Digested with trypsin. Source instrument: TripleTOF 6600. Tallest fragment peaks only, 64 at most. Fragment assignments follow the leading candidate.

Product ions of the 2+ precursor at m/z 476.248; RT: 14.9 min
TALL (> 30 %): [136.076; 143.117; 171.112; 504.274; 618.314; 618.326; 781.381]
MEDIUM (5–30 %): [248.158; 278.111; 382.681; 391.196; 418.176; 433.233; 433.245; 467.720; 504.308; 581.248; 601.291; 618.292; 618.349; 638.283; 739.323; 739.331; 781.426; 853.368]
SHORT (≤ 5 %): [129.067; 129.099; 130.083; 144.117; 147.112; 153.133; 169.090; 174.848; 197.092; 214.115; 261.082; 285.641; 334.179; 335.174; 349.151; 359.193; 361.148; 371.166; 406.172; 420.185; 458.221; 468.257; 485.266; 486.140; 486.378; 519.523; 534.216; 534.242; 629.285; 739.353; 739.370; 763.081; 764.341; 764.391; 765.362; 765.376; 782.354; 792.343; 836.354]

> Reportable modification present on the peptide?
Nope.

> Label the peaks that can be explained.
internal-AG at 129.067 | y1-H2O at 129.099 | y1-NH3 at 130.083 | imm Y at 136.076 | a2 at 143.117 | a2 iso1 at 144.117 | y1 at 147.112 | b2 at 171.112 | y2 at 248.158 | internal-YN at 278.111 | b3 at 334.179 | internal-YNA at 349.151 | y3-NH3 at 359.193 | internal-NAGQ at 371.166 | y7-NH3++ at 382.681 | y7++ at 391.196 | internal-YNAG at 406.172 | y4 at 433.245 | p-NH3++ at 467.720 | y5 at 504.274 | y6-NH3 at 601.291 | y6 at 618.326 | y7-NH3 at 764.341 | y7 at 781.381

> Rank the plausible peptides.
AVYNAGQTK
Posterior probability: 99%